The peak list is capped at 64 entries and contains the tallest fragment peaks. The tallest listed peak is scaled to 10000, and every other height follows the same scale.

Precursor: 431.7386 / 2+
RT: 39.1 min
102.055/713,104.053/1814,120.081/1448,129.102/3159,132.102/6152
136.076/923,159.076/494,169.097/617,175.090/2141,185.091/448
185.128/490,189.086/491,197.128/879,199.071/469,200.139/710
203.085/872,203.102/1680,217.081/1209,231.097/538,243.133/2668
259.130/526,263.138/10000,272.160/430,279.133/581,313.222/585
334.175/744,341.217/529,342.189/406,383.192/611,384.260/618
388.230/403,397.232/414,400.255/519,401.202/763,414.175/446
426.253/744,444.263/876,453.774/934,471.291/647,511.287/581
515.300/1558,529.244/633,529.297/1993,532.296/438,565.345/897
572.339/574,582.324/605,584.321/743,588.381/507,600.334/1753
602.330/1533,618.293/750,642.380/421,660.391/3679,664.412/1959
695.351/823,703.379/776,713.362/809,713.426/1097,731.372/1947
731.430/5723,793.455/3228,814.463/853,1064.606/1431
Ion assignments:
102.055  imm(E)
104.053  imm(M)
132.102  y1
159.076  AS internal
175.090  a2
185.128  LA internal
189.086  SE-CO internal
199.071  SE-H2O internal
200.139  AK internal
203.085  b2
217.081  SE internal
243.133  y2-H2O
272.160  LAS internal
313.222  AKL internal
384.260  AKLA internal
400.255  KLAS internal
401.202  y4-H2O
426.253  b4-H2O
444.263  b4
515.300  b5
532.296  y5
584.321  b6-H2O
602.330  b6
642.380  y6-H2O
660.391  y6
703.379  a7
713.362  b7-H2O
731.372  b7
731.430  y7
Putative peptide: MAKLASEL, probability 99%
PTMs: none
Molecular formula: C37H67N9O12S
Theoretical neutral mass: 861.4630 Da
Explained intensity: 48%
Bonds covered: 7 of 7
Protein match: Origin recognition complex subunit 2 (ORC2, Q13416)
Position in protein: 106-113
Species: Homo sapiens
Neutral mass: 861.463 Da
Order taken from the database: none

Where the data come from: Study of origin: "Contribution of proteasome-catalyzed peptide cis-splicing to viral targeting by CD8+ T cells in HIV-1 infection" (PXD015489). The sample derives from Homo sapiens. The study asks whether proteasome-catalyzed peptide cis-splicing generates HLA class I-bound HIV-1 epitopes on infected cells. HLA-I peptides were immunoprecipitated from HIV-1-infected and uninfected human cell lines (C8166 T cells and CD4.221 single HLA allele transfectants) and sequenced de novo by LC-MS/MS to find spliced viral peptides. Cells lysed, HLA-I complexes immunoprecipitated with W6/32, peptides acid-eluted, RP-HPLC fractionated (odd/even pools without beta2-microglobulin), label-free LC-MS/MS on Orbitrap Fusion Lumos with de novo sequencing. Recorded for this sample: strain: C8166; material: T cell line cells; treatment: uninfected; extract: HLA class I-bound peptides (W6/32 immunoprecipitation). No protease was added before measurement. Which instrument? Orbitrap Fusion Lumos.